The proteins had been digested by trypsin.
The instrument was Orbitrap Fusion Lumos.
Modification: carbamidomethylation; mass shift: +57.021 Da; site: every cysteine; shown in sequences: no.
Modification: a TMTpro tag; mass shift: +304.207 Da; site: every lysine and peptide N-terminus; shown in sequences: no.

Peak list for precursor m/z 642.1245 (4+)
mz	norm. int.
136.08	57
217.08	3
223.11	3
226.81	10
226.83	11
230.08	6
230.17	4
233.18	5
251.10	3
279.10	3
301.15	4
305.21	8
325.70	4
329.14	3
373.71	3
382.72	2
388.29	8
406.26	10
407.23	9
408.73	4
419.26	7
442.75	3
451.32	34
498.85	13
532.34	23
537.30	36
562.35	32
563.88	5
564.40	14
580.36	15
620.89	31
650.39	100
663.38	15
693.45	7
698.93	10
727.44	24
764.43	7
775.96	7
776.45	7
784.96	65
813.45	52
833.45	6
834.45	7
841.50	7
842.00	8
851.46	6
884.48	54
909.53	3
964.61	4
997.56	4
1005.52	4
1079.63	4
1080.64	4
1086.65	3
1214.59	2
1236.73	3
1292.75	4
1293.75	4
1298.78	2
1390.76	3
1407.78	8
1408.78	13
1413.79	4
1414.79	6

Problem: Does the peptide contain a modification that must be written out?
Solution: Yes; deamidation on N7.

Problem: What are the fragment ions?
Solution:
mz,ion
650.39,b3
784.96,y9^2
136.08,imm(Y)
884.48,b5
813.45,b4
537.30,b2
451.32,y1
562.35,internal-EK
620.89,y5^2
727.44,y8^2
564.40,y2
498.85,y3^2
698.93,y7^2
406.26,b1
305.21,whole tag
842.00,y10^2+i
776.45,y9-17^2
841.50,y10^2
775.96,y9-18^2
230.08,internal-N(+0.98)GG
997.56,b6
329.14,internal-N(+0.98)GGV

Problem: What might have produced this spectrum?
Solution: TMLYAIN(+0.98)GGVDEKLK
Confidence: high

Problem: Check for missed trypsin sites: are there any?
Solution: 1 missed: after K13.

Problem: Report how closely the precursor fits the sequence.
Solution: By calculation the m/z is 642.1249, which means an error of -0.6 ppm.

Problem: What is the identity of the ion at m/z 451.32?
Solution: For m/z 451.32, the assignment is y1: the last residue (K), charge 1+.

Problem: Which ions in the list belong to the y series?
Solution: y1, y2, y3, y5, y7, y8, y9 and y10.